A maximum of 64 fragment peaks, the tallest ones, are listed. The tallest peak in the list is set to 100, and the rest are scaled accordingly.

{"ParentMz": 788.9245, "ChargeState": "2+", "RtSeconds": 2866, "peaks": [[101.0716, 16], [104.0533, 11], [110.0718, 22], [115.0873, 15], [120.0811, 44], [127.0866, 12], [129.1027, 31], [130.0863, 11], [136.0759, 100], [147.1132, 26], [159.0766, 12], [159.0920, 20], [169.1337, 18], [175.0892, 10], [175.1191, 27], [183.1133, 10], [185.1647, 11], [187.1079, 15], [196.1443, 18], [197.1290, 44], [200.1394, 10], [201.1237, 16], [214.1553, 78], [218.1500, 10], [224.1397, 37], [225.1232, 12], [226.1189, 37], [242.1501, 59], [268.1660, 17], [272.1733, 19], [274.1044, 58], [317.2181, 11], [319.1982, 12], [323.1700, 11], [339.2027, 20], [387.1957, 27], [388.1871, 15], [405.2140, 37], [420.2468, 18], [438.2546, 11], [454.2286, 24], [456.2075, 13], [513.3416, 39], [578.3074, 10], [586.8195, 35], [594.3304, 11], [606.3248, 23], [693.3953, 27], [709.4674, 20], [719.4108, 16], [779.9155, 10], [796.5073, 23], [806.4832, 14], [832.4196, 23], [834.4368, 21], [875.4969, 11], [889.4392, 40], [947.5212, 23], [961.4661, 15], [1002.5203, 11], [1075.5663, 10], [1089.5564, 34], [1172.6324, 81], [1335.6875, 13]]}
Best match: QLYPQLDLWTTAK
Match probability: 99%
Next best: none close
Elemental formula: C74H113N17O21 | Calculated mass: 1575.8297 Da | Error: +3.0 ppm | Explained intensity: 54% | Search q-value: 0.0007 | Precursor neutral mass: 1575.834 Da | Order not shown by the fragments: Q1-L2, P4-Q5
Interpreted peaks: 147.1132 y1, 218.1500 y2, 319.1982 y3, 420.2468 y4, 606.3248 y5, 719.4108 y6, 834.4368 y7, 947.5212 y8, 1172.6324 y10, 586.8195 y10^2+, 1335.6875 y11, 242.1501 b2, 405.2140 b3, 129.1027 y1-H2O, 130.0863 y1-NH3, 200.1394 y2-H2O, 201.1237 y2-NH3, 578.3074 y10-NH3^2+, 224.1397 b2-H2O, 225.1232 b2-NH3, 388.1871 b3-NH3, 101.0716 a1, 214.1553 a2, 779.9155 p-H2O^2+, 226.1189 PQ internal, 339.2027 PQL internal, 454.2286 PQLD internal, 136.0759 imm. Y, 159.0920 imm. W

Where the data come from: Peptides were produced with trypsin as the protease. MS/MS acquired on Q Exactive.